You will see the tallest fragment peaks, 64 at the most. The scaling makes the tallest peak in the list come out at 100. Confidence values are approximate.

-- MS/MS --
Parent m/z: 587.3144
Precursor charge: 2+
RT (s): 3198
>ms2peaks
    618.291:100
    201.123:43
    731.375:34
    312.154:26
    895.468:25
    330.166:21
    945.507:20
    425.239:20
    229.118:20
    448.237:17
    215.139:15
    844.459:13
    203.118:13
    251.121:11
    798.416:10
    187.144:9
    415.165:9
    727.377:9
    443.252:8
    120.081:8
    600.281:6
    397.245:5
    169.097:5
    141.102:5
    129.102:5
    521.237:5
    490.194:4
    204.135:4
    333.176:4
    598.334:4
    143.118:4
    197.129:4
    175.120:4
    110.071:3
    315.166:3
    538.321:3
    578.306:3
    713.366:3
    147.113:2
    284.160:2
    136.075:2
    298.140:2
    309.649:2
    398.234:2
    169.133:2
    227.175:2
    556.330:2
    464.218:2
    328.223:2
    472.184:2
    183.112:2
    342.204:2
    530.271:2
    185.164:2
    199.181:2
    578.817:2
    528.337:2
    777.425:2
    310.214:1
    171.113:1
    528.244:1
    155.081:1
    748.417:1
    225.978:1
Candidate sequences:
* DLTLLPGMEGK: high, 99%
Calculated monoisotopic mass: 1172.6111 Da
Mass error: +2.7 ppm
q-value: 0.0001
Residues the ladder does not order: D1-L2
Fragment matches: 618.291: y6, 201.123: a2, 731.375: y7, 312.154: b3-H2O, 330.166: b3, 945.507: y9, 425.239: b4-H2O, 229.118: b2, 215.139: internal LT, 844.459: y8, 187.144: internal LT-CO, 415.165: internal PGME, 443.252: b4, 600.281: y6-H2O, 129.102: y1-H2O, 521.237: y5, 204.135: y2, 333.176: y3, 197.129: internal LT-H2O, 315.166: y3-H2O, 538.321: b5-H2O, 578.306: prec-H2O 2+, 713.366: y7-H2O, 147.113: y1, 309.649: y6 2+, 227.175: internal LL, 556.330: b5, 464.218: y4, 328.223: internal LTL, 472.184: internal PGMEG, 199.181: internal LL-CO, 528.337: a5, 310.214: internal LTL-H2O, 155.081: internal PG

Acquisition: The sample was prepared from Scophthalmus maximus. Sample details: material: liver lipid droplets; time: 48 hours post-injection; treatment: PBS injection (control). Protease: trypsin. Fragmentation by HCD; spectra measured on Q Exactive HF.